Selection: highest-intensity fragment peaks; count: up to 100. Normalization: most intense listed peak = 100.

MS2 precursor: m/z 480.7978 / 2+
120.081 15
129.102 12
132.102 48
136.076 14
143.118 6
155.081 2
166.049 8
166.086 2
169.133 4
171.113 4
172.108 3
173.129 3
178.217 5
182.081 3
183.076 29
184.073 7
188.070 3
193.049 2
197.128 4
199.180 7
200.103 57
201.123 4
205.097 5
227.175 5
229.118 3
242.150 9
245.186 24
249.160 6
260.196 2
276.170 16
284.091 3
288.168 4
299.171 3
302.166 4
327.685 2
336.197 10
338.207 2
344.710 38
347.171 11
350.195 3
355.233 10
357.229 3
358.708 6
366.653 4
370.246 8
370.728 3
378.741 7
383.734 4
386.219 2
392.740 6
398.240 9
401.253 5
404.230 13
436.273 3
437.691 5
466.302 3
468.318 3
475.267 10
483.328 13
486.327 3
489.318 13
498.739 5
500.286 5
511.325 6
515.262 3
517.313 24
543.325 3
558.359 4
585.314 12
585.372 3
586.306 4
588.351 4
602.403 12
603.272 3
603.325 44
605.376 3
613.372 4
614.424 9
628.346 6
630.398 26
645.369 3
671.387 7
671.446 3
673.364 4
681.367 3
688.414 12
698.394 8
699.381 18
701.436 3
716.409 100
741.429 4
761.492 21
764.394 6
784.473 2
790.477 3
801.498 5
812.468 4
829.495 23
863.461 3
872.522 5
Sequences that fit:
1. AQFKQLLI (99%)
Theoretical neutral mass: 959.5804 Da; Matched intensity: 61%; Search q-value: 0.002; Protein: Ribonuclease P protein subunit p14 (RPP14, O95059); Location: 38-45; Order not shown by the fragments: A1-Q2
Assignments: 716.409 is b6+; 200.103 is b2+; 132.102 is y1+; 603.325 is b5+; 183.076 is b2-NH3+; 245.186 is y2+; 517.313 is int. FKQL; 829.495 is b7+; 761.492 is y6+; 699.381 is b6-NH3+; 276.170 is int. FK; 120.081 is immonium F; 404.230 is int. QFK; 483.328 is int. KQLL; 688.414 is a6+; 585.314 is b5-H2O+; 347.171 is b3+; 475.267 is b4+; 355.233 is int. QLL; 614.424 is y5+; 242.150 is int. QL; 698.394 is b6-H2O+; 370.246 is int. KQL; 358.708 is b6++; 801.498 is a7+; 227.175 is y2-H2O+; 872.522 is y7-NH3+; 302.166 is b5++; 812.468 is b7-NH3+; 350.195 is b6-NH3++; 486.327 is y4+; 172.108 is a2+; 468.318 is y4-H2O+

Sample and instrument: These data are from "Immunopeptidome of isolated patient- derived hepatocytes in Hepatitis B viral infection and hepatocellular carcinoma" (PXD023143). Source organism: Homo sapiens. Sample conditions: extract: HLA-I bound peptides (immunoprecipitation). The peptides went into the measurement without being digested by a protease. These are HCD spectra acquired on Orbitrap Fusion Lumos.